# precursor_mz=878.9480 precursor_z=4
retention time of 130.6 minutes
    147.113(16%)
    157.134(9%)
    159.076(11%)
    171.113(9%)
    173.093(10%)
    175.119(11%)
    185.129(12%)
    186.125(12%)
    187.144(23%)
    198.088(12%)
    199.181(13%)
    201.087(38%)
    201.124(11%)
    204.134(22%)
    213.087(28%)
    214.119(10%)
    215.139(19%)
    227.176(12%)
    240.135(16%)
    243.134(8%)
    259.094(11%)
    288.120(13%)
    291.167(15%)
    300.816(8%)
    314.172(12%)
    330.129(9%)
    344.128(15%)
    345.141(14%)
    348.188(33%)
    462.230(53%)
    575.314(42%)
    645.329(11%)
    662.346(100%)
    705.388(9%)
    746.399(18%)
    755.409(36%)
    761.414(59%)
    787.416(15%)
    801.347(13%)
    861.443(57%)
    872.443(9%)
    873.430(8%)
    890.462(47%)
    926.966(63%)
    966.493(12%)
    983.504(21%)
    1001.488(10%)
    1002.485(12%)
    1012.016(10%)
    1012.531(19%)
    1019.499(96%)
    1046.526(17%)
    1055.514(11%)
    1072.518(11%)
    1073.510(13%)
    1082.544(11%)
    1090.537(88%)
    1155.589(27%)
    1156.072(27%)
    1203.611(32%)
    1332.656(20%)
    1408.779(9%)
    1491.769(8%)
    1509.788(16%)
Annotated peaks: 147.113 y1 +K, 204.134 y2 +G, 291.167 y3 +S, 348.188 y4 +G, 462.230 y5 +N, 575.314 y6 +L, 662.346 y7 +S, 761.414 y8 +V, 890.462 y9 +E, 1019.499 y10 +E, 1090.537 y11 +A, 1203.611 y12 +L, 1332.656 y13 +E, 1002.485 y20²⁺, 215.139 b2 +TI, 1408.779 b13, 1509.788 b14 +T, 755.409 b14²⁺, 861.443 b16²⁺ +PD, 926.966 b17²⁺ +M, 983.504 b18²⁺ +L, 1012.016 b19²⁺ +G, 1155.589 b22²⁺ +SAE, 186.125 y2-H2O, 645.329 y7-NH3, 872.443 y9-H2O, 873.430 y9-NH3, 1001.488 y10-H2O, 1072.518 y11-H2O, 1073.510 y11-NH3, 1491.769 b14-H2O, 746.399 b14-H2O²⁺, 1046.526 b20-H2O²⁺, 1082.544 b21-NH3²⁺, 187.144 a2, 157.134 LA-CO internal, 159.076 GT internal, 171.113 IG internal, 173.093 AE-CO internal, 185.129 LA internal, 201.087 AE internal, 201.124 SL internal, 213.087 PD internal, 243.134 EL internal, 259.094 EE internal, 288.120 SAE internal, 314.172 AEL internal, 330.129 AEE internal, 344.128 PDM internal, 345.141 GSAE internal
Match: TIGTKPVAHIDQFTPDMLGSAELAEEVSLNGSGK - 99%
PTMs: none
Chemical formula: C152H246N40O53S
Precursor mass error: +3.5 ppm
Explained intensity: 87%
Bond coverage: 20 of 33
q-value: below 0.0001
Source protein: T-complex protein 1 subunit delta (Cct4, Q7TPB1)
Species: Rattus norvegicus
Precursor neutral mass: 3511.763 Da

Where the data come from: Species: Rattus norvegicus. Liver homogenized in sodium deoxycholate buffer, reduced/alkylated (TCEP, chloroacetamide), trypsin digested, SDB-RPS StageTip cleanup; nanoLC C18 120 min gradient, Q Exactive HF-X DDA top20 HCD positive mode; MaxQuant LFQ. Sample details: strain: Sprague-Dawley; material: liver; treatment: disulfiram; dose: 100 mg/kg body weight; medium: standard diet; time: 12 weeks. Proteins were proteolysed with trypsin. Spectra were acquired by HCD fragmentation.